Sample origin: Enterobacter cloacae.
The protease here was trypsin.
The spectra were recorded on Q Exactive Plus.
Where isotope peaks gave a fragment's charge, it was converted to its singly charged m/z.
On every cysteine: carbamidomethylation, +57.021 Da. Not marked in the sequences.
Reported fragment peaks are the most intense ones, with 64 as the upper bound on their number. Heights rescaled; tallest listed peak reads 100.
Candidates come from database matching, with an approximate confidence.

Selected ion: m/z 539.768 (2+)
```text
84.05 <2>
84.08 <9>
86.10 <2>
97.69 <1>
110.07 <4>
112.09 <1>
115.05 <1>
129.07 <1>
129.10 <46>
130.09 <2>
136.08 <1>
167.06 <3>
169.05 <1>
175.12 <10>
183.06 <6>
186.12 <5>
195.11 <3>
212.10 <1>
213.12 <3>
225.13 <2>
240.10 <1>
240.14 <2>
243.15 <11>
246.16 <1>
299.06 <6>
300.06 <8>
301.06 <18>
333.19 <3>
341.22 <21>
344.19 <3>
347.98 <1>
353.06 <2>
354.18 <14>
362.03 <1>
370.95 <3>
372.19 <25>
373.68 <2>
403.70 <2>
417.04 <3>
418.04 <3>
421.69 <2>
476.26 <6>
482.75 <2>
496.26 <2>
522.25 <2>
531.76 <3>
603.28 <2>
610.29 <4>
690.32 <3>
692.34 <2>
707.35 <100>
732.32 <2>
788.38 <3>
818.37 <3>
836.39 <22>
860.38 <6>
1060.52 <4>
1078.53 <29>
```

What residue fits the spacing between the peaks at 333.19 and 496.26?
The separation is 163.07, consistent with tyrosine (Y) at residue mass 163.06.

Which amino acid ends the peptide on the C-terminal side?
R (arginine).

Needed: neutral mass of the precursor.
The value is 1077.521 Da, the product of (m/z − 1.00728) and 2.

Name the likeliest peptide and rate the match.
  GGKEPNYSAR [near certain]

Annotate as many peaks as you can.
E-H2O immonium (84.05), K-NH3 immonium (84.08), R-NH3 immonium (112.09), b2 (115.05), Y immonium (136.08), y1 (175.12), int(GK) (186.12), int(PN) (212.10), b3-H2O (225.13), b3 (243.15), y2 (246.16), y3 (333.19), a4 (344.19), y6++ (354.18), b4 (372.19), b7++ (373.68), y8++ (482.75), y4 (496.26), y5 (610.29), y6-NH3 (690.32), y6 (707.35), y7-H2O (818.37), y7 (836.39), parent (1078.53)

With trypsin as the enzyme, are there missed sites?
Yes, 1; the enzyme did not cut after K3.

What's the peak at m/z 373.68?
m/z 373.68 is assigned as b7++, that is, the first 7 residues (GGKEPNY), charge 2+.

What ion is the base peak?
m/z 707.35 corresponds to y6, i.e. the last 6 residues (PNYSAR), charge 1+.